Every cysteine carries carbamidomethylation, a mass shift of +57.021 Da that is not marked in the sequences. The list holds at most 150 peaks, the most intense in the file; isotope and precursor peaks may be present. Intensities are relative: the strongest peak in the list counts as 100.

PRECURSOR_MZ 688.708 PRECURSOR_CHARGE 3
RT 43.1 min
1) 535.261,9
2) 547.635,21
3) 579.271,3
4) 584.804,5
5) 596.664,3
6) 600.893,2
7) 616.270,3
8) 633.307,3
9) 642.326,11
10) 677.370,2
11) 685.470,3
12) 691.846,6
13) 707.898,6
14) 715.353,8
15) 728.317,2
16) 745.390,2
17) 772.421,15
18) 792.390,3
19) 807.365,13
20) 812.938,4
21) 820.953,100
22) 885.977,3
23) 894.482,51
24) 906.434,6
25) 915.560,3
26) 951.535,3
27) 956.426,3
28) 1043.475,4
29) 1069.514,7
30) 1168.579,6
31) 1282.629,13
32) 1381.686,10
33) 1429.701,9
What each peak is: y6 685.470, y12²⁺ 707.898, y13²⁺ 772.421, y14²⁺ 820.953, y14³⁺ 547.635, y15²⁺ 894.482, y15-NH3²⁺ 885.977
ID: YLFPEESRVEELVNVLK [fairly confident, 90%]
Modified residues: none
Calculated mass: 2063.0939 Da
Matched intensity: 58%
Residues whose order the peaks leave open: Y1-L2, E6-E11, L12-K17

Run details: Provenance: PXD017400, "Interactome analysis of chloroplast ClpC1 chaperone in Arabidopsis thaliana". The analysed material came from Arabidopsis thaliana. Sample details: material: rosette leaf, StrepTactin affinity eluate. Enzymatic digestion was performed using trypsin. Data acquired on Q Exactive.